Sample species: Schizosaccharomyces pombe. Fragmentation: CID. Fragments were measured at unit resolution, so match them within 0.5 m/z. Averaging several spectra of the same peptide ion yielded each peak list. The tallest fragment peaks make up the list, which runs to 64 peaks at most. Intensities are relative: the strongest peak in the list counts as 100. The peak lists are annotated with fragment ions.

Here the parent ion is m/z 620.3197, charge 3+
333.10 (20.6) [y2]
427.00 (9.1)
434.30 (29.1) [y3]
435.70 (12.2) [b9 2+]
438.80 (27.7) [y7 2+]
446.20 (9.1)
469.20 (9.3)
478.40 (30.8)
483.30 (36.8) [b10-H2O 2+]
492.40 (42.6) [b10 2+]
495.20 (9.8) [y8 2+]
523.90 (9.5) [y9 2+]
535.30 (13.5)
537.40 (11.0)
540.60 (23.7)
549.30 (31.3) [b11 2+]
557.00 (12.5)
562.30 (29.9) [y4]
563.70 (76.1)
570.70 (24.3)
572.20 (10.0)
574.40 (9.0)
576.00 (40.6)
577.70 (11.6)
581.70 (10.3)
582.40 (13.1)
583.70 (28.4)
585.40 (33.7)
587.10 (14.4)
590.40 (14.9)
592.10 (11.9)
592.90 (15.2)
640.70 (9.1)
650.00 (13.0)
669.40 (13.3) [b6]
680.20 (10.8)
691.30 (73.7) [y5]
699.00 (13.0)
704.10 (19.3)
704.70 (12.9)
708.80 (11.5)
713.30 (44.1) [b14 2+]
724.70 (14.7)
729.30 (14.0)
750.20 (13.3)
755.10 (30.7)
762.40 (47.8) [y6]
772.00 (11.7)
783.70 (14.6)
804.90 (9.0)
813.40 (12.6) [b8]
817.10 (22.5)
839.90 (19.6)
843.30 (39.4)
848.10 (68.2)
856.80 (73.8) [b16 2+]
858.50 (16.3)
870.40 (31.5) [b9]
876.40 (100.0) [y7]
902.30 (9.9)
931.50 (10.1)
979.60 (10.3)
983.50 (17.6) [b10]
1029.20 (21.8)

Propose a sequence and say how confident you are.
AHYLLAGSGINAEQTWK - 0.99

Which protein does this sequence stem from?
Meiotically up-regulated gene 87 protein (mug87, O94418), residues 65 to 81.